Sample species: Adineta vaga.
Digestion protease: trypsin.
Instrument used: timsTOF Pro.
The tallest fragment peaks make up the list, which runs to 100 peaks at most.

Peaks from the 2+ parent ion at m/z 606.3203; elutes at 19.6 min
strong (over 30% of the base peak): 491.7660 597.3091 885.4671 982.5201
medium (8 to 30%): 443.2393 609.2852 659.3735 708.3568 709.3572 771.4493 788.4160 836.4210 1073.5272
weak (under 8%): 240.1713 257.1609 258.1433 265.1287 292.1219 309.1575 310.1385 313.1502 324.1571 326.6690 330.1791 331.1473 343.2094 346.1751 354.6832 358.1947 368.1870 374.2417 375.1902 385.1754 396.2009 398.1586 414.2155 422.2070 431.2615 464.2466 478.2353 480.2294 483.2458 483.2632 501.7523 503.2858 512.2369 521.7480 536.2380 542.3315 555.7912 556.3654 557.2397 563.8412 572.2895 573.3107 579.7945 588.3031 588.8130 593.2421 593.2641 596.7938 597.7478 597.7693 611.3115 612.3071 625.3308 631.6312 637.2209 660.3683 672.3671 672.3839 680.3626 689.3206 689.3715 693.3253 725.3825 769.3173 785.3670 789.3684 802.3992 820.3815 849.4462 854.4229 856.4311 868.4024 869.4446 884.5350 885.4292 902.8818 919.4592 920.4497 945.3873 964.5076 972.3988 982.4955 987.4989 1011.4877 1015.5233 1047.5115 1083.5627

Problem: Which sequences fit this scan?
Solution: QTPPEGVEVQK
Assignment confidence: 99%
Close rivals: none found

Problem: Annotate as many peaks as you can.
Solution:
257.1609,y2-H2O
258.1433,y2-NH3
309.1575,b3-H2O
310.1385,b3-NH3
324.1571,PPE internal
374.2417,y3
443.2393,y8 2+
483.2458,y9-NH3 2+
491.7660,y9 2+
503.2858,y4
512.2369,PEGVE internal
536.2380,b5-NH3
593.2641,b6-NH3
597.3091,precursor-H2O 2+
609.2852,PPEGVE internal
659.3735,y6
709.3572,b7
788.4160,y7
820.3815,b8-H2O
885.4671,y8
919.4592,b9-H2O
920.4497,b9-NH3
964.5076,y9-H2O
982.5201,y9
1047.5115,b10-H2O
1083.5627,y10

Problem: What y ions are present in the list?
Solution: y3, y4, y6, y7, y8, y9 and y10.

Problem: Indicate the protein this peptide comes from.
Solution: Succinate--CoA ligase [ADP-forming] subunit beta, mitochondrial (XAT740_LOCUS45410, A0A815ZBF2, Adineta ricciae), residues 128 to 138; the same sequence is also encoded elsewhere (other genes: 10).

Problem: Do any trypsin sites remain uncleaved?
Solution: Zero.